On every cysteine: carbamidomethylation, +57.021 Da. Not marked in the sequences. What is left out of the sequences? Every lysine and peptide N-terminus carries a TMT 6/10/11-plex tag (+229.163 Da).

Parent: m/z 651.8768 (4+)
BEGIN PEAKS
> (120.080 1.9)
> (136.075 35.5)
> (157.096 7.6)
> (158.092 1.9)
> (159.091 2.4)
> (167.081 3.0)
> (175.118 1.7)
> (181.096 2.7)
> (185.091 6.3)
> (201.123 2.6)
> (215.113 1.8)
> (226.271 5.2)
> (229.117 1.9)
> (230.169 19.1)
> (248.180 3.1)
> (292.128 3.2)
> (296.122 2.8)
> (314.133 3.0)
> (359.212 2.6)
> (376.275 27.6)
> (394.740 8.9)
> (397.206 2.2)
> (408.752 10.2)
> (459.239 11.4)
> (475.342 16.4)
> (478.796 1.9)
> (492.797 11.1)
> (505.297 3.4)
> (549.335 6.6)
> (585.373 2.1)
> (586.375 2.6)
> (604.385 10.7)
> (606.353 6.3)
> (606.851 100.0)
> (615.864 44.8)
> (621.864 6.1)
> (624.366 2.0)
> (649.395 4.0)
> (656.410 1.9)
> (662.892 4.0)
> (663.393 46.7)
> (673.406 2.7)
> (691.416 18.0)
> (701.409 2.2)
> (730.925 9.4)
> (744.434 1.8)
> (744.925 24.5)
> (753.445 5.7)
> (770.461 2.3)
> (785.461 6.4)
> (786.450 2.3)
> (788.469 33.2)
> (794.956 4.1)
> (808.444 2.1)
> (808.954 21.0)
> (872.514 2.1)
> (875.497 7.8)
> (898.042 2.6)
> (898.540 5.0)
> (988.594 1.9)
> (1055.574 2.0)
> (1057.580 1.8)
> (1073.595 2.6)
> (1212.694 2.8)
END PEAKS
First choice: GGDKPALDLYQLSPSEVK - 0.99
Mods: only the fixed ones
Formula: C109[13C]12H197N24[15N]3O35
Theoretical neutral mass: 2603.4779 Da
Share of listed intensity explained: 75%
Cleavages seen: 14 of 17
Protein: Phosphorylase b kinase regulatory subunit beta (PHKB, Q93100)
Residues: 891-908
Taxon: Homo sapiens
Observed mass: 2603.478 Da
Order not shown by the fragments: G1-D3, P5-A6
Peak labels: 376.275 (y1), 475.342 (y2), 604.385 (y3), 691.416 (y4), 788.469 (y5), 394.740 (y5²⁺), 875.497 (y6), 988.594 (y7), 459.239 (b3), 408.752 (b4²⁺), 492.797 (b6²⁺), 549.335 (b7²⁺), 1212.694 (b8), 606.851 (b8²⁺), 663.393 (b9²⁺), 744.925 (b10²⁺), 808.954 (b11²⁺), 586.375 (y3-H2O), 673.406 (y4-H2O), 770.461 (y5-H2O), 157.096 (int. SP-CO), 167.081 (int. SP-H2O), 185.091 (int. SP), 201.123 (int. LS), 229.117 (int. LD), 292.128 (int. YQ), 296.122 (int. PSE-H2O), 314.133 (int. PSE), 397.206 (int. PALD), 136.075 (Y immonium), 230.169 (cleaved tag)

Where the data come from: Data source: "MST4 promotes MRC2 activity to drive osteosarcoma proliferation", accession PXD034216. Species sampled: Homo sapiens. Recorded for this sample: strain: SaOS-2; material: osteosarcoma cells; tmt mix: MST4 overexpression and empty vector control, three replicates each. Proteins were digested with trypsin. Fragmentation was carried out by HCD, with Orbitrap Fusion as the instrument.